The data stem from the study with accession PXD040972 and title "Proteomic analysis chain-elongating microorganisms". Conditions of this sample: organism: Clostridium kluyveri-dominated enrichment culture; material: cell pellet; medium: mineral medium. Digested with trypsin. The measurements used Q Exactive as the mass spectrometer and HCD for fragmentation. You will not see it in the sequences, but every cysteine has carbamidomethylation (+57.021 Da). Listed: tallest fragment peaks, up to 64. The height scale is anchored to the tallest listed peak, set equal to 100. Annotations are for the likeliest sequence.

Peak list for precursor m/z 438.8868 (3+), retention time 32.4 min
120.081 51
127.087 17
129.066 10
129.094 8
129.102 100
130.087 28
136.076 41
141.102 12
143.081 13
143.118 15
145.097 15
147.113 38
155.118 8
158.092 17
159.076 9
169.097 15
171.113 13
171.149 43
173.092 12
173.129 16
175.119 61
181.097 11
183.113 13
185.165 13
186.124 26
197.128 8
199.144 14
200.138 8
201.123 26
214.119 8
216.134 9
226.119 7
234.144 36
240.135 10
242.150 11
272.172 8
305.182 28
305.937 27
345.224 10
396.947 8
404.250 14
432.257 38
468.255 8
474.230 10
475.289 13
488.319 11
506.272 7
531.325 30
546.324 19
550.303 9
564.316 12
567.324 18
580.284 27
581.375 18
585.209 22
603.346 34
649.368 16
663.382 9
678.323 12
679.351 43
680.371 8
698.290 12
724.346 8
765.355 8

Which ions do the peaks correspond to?
mz,ion
147.113,y1
234.144,y2
305.182,y3
404.250,y4
475.289,y5
546.324,y6
585.209,b5
698.290,b6
129.102,y1-H2O
130.087,y1-NH3
216.134,y2-H2O

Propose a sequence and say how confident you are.
MNHSDLAAAVASK
Match probability: 99%

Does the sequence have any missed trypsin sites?
Zero missed sites.

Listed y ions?
y1, y2, y3, y4, y5 and y6.